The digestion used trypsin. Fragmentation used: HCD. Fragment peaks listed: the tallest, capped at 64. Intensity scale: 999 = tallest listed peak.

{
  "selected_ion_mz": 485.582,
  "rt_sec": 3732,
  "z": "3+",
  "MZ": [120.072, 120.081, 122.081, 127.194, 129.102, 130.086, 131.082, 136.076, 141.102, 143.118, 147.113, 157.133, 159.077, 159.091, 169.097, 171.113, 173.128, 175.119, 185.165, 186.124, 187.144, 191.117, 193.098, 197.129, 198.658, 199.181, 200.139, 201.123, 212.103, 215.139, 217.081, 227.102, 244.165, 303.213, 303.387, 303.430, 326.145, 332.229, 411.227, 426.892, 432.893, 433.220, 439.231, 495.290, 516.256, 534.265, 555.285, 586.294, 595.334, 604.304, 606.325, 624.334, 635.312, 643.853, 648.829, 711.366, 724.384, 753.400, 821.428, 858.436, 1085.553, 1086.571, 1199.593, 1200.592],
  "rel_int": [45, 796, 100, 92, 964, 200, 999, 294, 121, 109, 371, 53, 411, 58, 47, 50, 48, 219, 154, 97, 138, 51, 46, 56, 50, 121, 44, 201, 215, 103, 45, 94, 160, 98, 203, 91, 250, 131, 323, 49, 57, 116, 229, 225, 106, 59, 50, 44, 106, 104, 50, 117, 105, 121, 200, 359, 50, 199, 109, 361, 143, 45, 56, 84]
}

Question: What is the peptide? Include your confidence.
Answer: SAPNNLFSEYGKK
Conf.: near certain

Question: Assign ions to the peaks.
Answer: immonium F (120.081), y(1)-H2O (129.102), y(1)-NH3 (130.086), a(2) (131.082), immonium Y (136.076), internal-AP-CO (141.102), y(1) (147.113), b(2) (159.077), internal-AP (169.097), internal-GK (186.124), internal-PN (212.103), internal-SE (217.081), internal-PNN (326.145), y(3) (332.229), y(11)+++ (432.893), internal-PNNL (439.231), y(4) (495.290), internal-PNNLF (586.294), y(5)-H2O (606.325), y(5) (624.334), y(11)++ (648.829), y(6) (711.366), y(7) (858.436), y(9) (1085.553), y(10) (1199.593)